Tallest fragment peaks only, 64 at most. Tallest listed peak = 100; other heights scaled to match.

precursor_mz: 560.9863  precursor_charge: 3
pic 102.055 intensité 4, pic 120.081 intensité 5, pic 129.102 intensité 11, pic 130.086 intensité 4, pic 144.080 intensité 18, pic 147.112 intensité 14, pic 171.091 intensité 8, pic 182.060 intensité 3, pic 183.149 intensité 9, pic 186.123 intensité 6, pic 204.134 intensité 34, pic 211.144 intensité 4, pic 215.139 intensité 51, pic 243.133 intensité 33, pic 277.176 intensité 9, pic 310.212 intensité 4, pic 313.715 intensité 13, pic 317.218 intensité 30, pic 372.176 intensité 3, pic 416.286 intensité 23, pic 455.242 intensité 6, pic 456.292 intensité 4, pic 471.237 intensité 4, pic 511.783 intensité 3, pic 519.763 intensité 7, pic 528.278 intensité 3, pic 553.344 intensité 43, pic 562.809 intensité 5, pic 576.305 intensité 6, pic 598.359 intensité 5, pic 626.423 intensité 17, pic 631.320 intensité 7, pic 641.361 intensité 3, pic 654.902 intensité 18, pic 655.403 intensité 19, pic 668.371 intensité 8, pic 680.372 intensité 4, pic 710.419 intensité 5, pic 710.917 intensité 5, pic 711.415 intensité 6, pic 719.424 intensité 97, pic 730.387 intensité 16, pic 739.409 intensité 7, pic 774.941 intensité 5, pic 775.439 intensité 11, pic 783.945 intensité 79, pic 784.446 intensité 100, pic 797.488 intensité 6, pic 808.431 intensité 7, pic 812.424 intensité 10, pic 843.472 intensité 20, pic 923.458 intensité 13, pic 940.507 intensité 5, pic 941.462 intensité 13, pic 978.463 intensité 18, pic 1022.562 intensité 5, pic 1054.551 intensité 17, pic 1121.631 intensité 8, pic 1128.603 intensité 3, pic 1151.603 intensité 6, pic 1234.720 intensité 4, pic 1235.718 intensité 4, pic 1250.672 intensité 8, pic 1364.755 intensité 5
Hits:
#1 IEEIRLEGNPIVLGK selected as M+1 | highly likely
PTMs: none
Chemical formula: C75H130N20O23
Theoretical neutral mass: 1678.9618 Da
Intensity explained: 70%
Bond coverage: 13 of 14
From protein: Mimecan (OGN, P20774)
Residues: 267-281
Taxon: Homo sapiens
Observed mass: 1679.937 Da (M+1 peak)
Residues the ladder does not order: L6-E7
Matched peaks: 147.112 y(1) +K, 204.134 y(2) +G, 317.218 y(3) +L, 416.286 y(4) +V, 626.423 y(6) +PI, 313.715 y(6)++, 797.488 y(8) +GN, 598.359 y(11)++ +RLE, 654.902 y(12)++ +I, 719.424 y(13)++ +E, 783.945 y(14)++ +E, 243.133 b(2) +IE, 372.176 b(3) +E, 641.361 b(5) +IR, 940.507 b(8) +LEG, 1054.551 b(9) +N, 1151.603 b(10) +P, 576.305 b(10)++, 129.102 y(1)-H2O, 130.086 y(1)-NH3, 186.123 y(2)-H2O, 710.419 y(13)-H2O++, 710.917 y(13)-NH3++, 774.941 y(14)-H2O++, 775.439 y(14)-NH3++, 215.139 a(2), 183.149 internal-PI-CO, 211.144 internal-PI, 310.212 internal-PIV, 528.278 internal-EEIR, 102.055 imm E, 655.403 y(12)++ 13C, 711.415 y(13)-NH3++ 13C, 784.446 y(14)++ 13C

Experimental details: Source species: Homo sapiens. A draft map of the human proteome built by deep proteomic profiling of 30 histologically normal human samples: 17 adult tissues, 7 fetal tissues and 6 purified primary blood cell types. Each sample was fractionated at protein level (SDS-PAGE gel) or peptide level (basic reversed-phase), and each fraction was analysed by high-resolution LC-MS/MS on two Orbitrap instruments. Sample conditions: clinical group: histologically normal; time: fetal; material: placenta; extract: SDS-PAGE gel protein fractionation; method: gel fractionation, LTQ Orbitrap Velos; fraction: 16. The protease here was trypsin. The data were collected using HCD fragmentation.